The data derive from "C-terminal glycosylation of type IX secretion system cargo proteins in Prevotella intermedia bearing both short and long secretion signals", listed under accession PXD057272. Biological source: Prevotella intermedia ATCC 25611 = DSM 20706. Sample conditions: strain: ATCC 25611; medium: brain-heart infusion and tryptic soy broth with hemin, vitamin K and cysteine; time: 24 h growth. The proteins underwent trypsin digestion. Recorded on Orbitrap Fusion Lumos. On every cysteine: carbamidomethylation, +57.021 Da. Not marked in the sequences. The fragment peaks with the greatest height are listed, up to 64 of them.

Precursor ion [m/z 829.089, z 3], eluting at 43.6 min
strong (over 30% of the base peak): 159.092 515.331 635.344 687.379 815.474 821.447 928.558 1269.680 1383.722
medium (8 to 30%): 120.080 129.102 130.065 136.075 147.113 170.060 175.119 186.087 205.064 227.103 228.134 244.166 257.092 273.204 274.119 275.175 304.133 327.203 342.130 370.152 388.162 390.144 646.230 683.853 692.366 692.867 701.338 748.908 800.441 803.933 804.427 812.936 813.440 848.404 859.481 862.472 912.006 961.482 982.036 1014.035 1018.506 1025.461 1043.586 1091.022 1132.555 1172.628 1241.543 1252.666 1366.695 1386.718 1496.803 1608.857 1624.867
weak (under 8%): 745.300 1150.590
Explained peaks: y1 (175.119) | y4 (515.331) | y6 (687.379) | y7 (815.474) | y8 (928.558) | y9 (1043.586) | y10 (1172.628) | y11 (1269.680) | y11²⁺ (635.344) | y12 (1383.722) | y12²⁺ (692.366) | y13 (1496.803) | y13²⁺ (748.908) | y14 (1624.867) | y14²⁺ (812.936) | y15²⁺ (862.472) | y16²⁺ (912.006) | y18²⁺ (1014.035) | b2 (274.119) | b3 (388.162) | y12-NH3 (1366.695) | y12-NH3²⁺ (683.853) | y14-H2O²⁺ (803.933) | y14-NH3²⁺ (804.427) | y18-CH4SO²⁺ (982.036) | b3-H2O (370.152) | b6-NH3 (646.230) | b7-NH3 (745.300) | b20-NH3²⁺ (1091.022) | internal NA (186.087) | internal GM[+15.9949] (205.064) | internal PE (227.103) | internal VQ (228.134) | internal GM[+15.9949]V (304.133) | internal VVQ (327.203) | internal PED (342.130) | internal NAGM[+15.9949] (390.144) | immonium W (159.092) | y12²⁺ M+1 (692.867) | y14²⁺ M+1 (813.440)
First choice: WSNAGM[+15.9949]VVQINPEDIKGDNLLR, probability 0.99
Molecular formula: C107H173N31O35S; Monoisotopic mass: 2484.2431 Da; Matched intensity: 73%; Bond coverage: 16 of 21; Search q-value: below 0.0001; Measured neutral mass: 2484.245 Da